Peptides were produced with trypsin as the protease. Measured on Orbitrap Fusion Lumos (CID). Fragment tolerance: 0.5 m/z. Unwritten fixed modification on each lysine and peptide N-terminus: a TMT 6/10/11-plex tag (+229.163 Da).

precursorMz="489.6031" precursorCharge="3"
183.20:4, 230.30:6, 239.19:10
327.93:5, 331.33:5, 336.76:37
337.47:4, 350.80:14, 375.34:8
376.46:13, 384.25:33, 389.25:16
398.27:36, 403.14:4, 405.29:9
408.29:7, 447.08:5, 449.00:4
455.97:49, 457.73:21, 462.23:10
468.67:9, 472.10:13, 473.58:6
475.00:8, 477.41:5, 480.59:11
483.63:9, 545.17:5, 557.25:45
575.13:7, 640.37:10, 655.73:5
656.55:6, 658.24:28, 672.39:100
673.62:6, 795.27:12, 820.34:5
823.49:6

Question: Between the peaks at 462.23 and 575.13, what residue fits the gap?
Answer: It works out to 112.90, which fits leucine or isoleucine (L/I) (residue mass 113.08).

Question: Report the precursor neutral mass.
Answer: 1465.787 Da, the result of (m/z minus 1.00728) times 3.

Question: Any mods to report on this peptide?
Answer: Modifications to report: none.

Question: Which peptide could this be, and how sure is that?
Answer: TPETHPLTWR, probability 0.99

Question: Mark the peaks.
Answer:
- y3, 462.23
- y4, 575.13
- y5, 672.39
- y5 2+, 336.76
- y6 2+, 405.29
- y7 2+, 455.97
- b1, 331.33
- b3, 557.25
- b4, 658.24
- b5, 795.27
- b5 2+, 398.27
- b4-H2O, 640.37
- b5-H2O 2+, 389.25
- precursor-H2O 3+, 483.63

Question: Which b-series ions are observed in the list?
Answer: b1, b3, b4 and b5.

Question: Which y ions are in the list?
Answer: y3, y4, y5, y6 and y7.

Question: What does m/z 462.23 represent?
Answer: It is y3 at m/z 462.23: the last 3 residues (TWR), charge 1+.

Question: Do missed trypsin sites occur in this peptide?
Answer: No, none.